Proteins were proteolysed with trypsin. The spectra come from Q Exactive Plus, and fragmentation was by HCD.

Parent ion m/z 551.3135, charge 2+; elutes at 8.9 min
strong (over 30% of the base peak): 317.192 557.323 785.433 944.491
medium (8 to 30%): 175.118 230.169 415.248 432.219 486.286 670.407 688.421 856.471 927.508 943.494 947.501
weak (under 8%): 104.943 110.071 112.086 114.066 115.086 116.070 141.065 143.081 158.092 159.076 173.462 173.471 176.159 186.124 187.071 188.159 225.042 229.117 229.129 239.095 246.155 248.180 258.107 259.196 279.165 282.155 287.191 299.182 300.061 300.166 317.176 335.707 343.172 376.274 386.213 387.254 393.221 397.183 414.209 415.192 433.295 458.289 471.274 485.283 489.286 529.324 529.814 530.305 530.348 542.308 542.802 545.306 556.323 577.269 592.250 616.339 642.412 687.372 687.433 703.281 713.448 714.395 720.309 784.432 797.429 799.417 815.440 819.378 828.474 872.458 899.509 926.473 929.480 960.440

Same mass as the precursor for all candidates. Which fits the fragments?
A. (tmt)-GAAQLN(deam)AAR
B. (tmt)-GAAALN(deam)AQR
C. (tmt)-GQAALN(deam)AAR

Answer: C

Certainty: secure
Annotation:
112.086: imm R-17
115.086: internal AA-28
143.081: internal AA
158.092: y1-17
159.076: internal N(deam)A-28
175.118: y1
187.071: internal N(deam)A
229.117: internal LN(deam)
229.129: y2-17
230.169: tag ion
246.155: y2
258.107: internal N(deam)AA
259.196: a1
287.191: b1
299.182: y3-18
300.166: y3-17
317.192: y3
387.254: a2
414.209: y4-18
415.192: y4-17
415.248: b2
432.219: y4
458.289: a3
486.286: b3
529.324: a4
542.308: precursor-18^2
542.802: precursor-17^2
545.306: y5
557.323: b4
616.339: y6
642.412: a5
670.407: b5
687.372: y7
785.433: b6
815.440: y8
828.474: a7
856.471: b7
899.509: a8
927.508: b8